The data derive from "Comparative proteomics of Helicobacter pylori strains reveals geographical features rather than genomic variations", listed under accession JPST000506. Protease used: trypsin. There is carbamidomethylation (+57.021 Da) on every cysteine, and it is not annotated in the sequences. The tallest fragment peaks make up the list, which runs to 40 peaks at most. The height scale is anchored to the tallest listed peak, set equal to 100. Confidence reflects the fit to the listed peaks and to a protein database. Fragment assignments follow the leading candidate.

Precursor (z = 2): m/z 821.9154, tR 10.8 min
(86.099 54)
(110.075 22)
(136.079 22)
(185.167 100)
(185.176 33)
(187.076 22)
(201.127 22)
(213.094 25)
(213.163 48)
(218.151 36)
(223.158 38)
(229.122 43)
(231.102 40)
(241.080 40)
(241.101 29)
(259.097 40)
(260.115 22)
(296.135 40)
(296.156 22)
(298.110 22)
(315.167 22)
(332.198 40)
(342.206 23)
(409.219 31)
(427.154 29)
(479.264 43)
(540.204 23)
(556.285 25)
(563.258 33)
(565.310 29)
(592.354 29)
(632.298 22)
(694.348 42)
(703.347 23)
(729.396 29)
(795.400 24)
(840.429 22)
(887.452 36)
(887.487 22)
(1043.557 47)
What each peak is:
- y2, 218.151
- y3, 332.198
- y4, 479.264
- y5, 592.354
- y6, 729.396
- y8, 887.487
- y10, 1043.557
- b2, 213.163
- b3, 342.206
- y2-NH3, 201.127
- y3-NH3, 315.167
- b8-H2O, 795.400
- a2, 185.167
- EG internal, 187.076
- VE internal, 229.122
- EE-CO internal, 231.102
- EE internal, 259.097
- GTH internal, 296.135
- GTHI internal, 409.219
- immonium L/I, 86.099
- immonium H, 110.075
Candidate: LVEEEGVGTHIFNAK, 99%
Modified residues: none | Precursor error: -12.2 ppm | Protein match: tRNA hydroxylation protein P (trhP, P56113) | Residues: 217-231 | Observed mass: 1641.816 Da